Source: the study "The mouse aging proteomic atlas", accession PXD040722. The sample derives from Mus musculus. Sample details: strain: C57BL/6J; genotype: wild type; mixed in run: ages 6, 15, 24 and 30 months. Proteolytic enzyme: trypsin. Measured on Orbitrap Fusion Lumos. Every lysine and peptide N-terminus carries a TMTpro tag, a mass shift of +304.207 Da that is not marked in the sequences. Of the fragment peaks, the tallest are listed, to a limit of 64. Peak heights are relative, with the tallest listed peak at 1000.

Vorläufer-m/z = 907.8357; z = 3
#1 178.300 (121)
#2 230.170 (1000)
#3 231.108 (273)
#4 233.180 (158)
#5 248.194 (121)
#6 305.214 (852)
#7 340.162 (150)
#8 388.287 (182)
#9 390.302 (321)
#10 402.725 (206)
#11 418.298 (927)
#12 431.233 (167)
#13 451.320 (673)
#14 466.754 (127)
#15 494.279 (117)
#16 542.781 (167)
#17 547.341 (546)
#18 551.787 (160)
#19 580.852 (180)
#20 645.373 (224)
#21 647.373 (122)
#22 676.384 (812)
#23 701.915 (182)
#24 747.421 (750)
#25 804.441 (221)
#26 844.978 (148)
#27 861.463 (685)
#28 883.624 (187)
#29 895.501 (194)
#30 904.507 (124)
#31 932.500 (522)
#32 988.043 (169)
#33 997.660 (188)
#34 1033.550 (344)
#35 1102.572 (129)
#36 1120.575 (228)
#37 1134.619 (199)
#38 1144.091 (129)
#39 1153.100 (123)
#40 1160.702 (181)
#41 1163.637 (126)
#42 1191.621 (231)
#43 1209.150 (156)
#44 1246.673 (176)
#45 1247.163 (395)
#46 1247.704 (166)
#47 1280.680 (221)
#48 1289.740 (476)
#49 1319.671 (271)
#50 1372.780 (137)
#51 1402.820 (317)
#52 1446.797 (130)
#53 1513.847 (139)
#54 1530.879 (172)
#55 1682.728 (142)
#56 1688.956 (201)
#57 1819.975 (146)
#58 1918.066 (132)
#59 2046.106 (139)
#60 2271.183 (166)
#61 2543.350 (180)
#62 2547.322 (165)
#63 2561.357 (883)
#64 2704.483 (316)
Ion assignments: y1 +K 451.32, y2 +K 883.62, y3 +N 997.66, y4 +M[Dioxidation] 1160.70, y4^2+ 580.85, y5 +E 1289.74, y5^2+ 645.37, y6 +I 1402.82, y6^2+ 701.92, y7 +Q 1530.88, y9 +SA 1688.96, y9^2+ 844.98, y10^2+ +T 895.50, y12 +GA 1918.07, y13^2+ +G 988.04, y14 +A 2046.11, b1 +L 418.30, b2 +E 547.34, b3 +E 676.38, b4 +A 747.42, b5 +G 804.44, b6 +G 861.46, b7 +A 932.50, b8 +T 1033.55, b9 +S 1120.58, b10 +A 1191.62, b11 +Q 1319.67, b16 2271.18, y7-17 1513.85, y16-17^2+ 1144.09, b9-18 1102.57, a1 390.30, a7 904.51, intact tag 305.21
Ranking:
  LEEAGGATSAQIEM[Dioxidation]NKK | 0.90
Modified residues: dioxidation on M14
Theoretical neutral mass: 2720.4836 Da
Error: +0.6 ppm
Bond coverage: 16 of 16
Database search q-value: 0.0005
Order taken from the database: none